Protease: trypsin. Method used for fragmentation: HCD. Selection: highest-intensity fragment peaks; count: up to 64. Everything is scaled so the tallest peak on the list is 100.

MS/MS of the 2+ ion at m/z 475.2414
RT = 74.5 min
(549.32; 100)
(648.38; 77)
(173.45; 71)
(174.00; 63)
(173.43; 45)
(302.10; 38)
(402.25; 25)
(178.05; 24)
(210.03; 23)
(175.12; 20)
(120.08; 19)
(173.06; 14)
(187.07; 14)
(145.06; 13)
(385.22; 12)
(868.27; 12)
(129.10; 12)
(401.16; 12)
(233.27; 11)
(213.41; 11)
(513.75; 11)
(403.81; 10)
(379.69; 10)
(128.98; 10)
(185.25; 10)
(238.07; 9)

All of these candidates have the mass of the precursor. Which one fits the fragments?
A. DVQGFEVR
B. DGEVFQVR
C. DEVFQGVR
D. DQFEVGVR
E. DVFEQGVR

DGEVFQVR (B). b and y ions with a match: 1 for A, 6 for B, 1 for C, 1 for D and 1 for E.

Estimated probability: 0.99
Ion assignments:
- y1, 175.12
- y3, 402.25
- y4, 549.32
- y5, 648.38
- b2, 173.06
- b3, 302.10
- y3-NH3, 385.22
- a2, 145.06
- int. GE, 187.07
- Imm-F, 120.08